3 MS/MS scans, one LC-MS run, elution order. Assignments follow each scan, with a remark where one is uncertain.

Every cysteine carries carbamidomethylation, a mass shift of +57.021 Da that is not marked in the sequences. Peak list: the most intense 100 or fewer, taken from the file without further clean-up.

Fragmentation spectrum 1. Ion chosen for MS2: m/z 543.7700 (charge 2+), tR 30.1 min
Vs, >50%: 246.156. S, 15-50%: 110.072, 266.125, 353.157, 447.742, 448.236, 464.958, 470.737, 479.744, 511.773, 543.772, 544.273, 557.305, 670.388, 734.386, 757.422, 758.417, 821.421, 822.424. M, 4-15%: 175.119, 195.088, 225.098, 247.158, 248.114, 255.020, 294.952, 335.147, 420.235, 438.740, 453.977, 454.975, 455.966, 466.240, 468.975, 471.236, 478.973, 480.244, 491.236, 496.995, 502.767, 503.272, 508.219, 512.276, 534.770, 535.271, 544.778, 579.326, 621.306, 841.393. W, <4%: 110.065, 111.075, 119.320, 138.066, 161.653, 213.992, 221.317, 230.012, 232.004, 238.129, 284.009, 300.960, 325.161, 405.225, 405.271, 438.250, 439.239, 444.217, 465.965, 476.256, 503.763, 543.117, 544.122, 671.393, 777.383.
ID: AGHSLLM[Oxidation]DAR 0.99
Chemical formula: C44H75N15O15S
Theoretical neutral mass: 1085.5288 Da
Cleavages seen: 7 of 9
Organism: Homo sapiens
Matched peaks:
- y2, 246.156
- imm(H), 110.072
- y7, 821.421
- y7-CH4SO, 757.422
- b3, 266.125
- prec++, 543.772
- prec++ 13C, 544.273
- prec-CH4SO++, 511.773
- y7 13C, 822.424
- y8++, 479.744
- y6, 734.386
- y8-CH4SO++, 447.742
- y5-CH4SO, 557.305
- b4, 353.157
- y6-CH4SO, 670.388
- y8-H2O++, 470.737
- prec-CH4SO++ 13C, 512.276
- prec-H2O++, 534.770
- b3-H2O, 248.114
- y5, 621.306
- int. GH, 195.088
- b8, 841.393
- y8-H2O++ 13C, 471.236
- y8++ 13C, 480.244
- b5, 466.240
- prec-H2O++ 13C, 535.271
- prec++ 13C2, 544.778
- int. HS, 225.098
- y2 13C, 247.158
- b6, 579.326
- b4-H2O, 335.147
- y1, 175.119
- y4, 508.219
- y6-CH4SO 13C, 671.393
- a5, 438.250
- a4, 325.161
- a3, 238.129
- imm(H) 13C, 111.075

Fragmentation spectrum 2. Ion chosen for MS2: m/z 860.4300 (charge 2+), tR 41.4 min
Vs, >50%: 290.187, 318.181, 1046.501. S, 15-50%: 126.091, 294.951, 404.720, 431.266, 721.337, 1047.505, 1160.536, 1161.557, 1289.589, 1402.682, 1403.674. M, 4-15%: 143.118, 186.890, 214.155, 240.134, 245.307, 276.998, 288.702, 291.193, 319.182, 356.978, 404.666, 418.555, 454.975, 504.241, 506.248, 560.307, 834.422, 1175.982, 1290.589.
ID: [Acetyl]-KFLENPDLSQTEEK 0.90
Chemical formula: C75H118N18O28
Theoretical neutral mass: 1718.8363 Da
Cleavages seen: 7 of 13
Organism: Homo sapiens
Matched peaks:
- y9, 1046.501
- a2, 290.187
- b2, 318.181
- b3, 431.266
- y9 13C, 1047.505
- y10, 1160.536
- y11, 1289.589
- y12, 1402.682
- y6, 721.337
- y12 13C, 1403.674
- y11 13C, 1290.589
- y7, 834.422
- b4, 560.307
- a1, 143.118
- y4, 506.248
- a2 13C, 291.193
- b2 13C, 319.182

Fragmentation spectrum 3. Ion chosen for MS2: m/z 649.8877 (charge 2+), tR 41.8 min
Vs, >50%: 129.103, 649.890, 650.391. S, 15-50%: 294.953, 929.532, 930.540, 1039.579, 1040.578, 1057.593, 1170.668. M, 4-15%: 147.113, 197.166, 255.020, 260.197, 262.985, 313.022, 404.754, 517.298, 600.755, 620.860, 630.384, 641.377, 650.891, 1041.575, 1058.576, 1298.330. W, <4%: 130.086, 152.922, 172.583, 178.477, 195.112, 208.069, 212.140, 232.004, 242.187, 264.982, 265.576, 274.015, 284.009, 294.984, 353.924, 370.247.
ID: KIQGLELQQ[Deamidated]IK 0.65 or KIQGLELQ[Deamidated]QIK 0.30
Organism: Homo sapiens
Matched peaks (top candidate):
- prec++, 649.890
- prec++ 13C, 650.391
- y1-H2O, 129.103
- y8, 929.532
- b9, 1039.579
- y8 13C, 930.540
- y10, 1170.668
- y9, 1057.593
- y2, 260.197
- prec++ 13C2, 650.891
- y1, 147.113
- y5, 630.384
- prec-NH3++, 641.377
- y4, 517.298
- b2, 242.187
- y1-NH3, 130.086
- b3, 370.247

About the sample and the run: Sample organism: Homo sapiens. The digestion used trypsin. Precursors were fragmented using HCD.